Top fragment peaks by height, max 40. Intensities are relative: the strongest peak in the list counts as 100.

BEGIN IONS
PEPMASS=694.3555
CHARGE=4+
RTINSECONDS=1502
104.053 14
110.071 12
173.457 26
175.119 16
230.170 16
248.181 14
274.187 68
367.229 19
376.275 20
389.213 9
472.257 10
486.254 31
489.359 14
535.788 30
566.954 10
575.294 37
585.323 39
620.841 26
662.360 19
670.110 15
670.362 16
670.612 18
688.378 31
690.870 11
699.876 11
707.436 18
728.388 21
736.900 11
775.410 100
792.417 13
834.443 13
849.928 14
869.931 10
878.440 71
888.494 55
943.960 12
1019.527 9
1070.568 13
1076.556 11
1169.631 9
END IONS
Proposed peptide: (+229.16)-HPNQQHVVATGGQDGMLSIWDVR, confident
Elemental formula: C117[13C]4H189N36[15N]O36S; Theoretical neutral mass: 2773.3921 Da; Error: +0.3 ppm; Intensity explained: 84%; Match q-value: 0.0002; Protein: Nucleoporin Nup43 (NUP43, Q8NFH3); Residues: 226-248; Taxon: Homo sapiens; Observed mass: 2773.393 Da; Order not fixed by the main ion series: P2-Q5, T10-G11
Matched peaks:
175.12 → y_1
274.19 → y_2
389.21 → y_3
575.29 → y_4
688.38 → y_5
775.41 → y_6
888.49 → y_7
1019.53 → y_8
1076.56 → y_9
367.23 → b_1
834.44 → b_5
486.25 → b_6²⁺
1070.57 → b_7
535.79 → b_7²⁺
1169.63 → b_8
585.32 → b_8²⁺
620.84 → b_9²⁺
699.88 → b_11²⁺
728.39 → b_12²⁺
792.42 → b_13²⁺
849.93 → b_14²⁺
566.95 → b_14³⁺
878.44 → b_15²⁺
943.96 → b_16²⁺
670.36 → y_5-H2O
662.36 → b_10-H2O²⁺
690.87 → b_11-H2O²⁺
869.93 → b_15-NH3²⁺
104.05 → immonium M
110.07 → immonium H
230.17 → cleaved tag

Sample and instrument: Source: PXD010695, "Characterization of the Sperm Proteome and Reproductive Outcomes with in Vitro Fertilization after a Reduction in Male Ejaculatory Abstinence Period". Material from Homo sapiens was analysed. Sample conditions: material: sperm from semen; clinical group: normal. Proteolytic enzyme: trypsin. The spectra come from Orbitrap Fusion, and fragmentation was by HCD.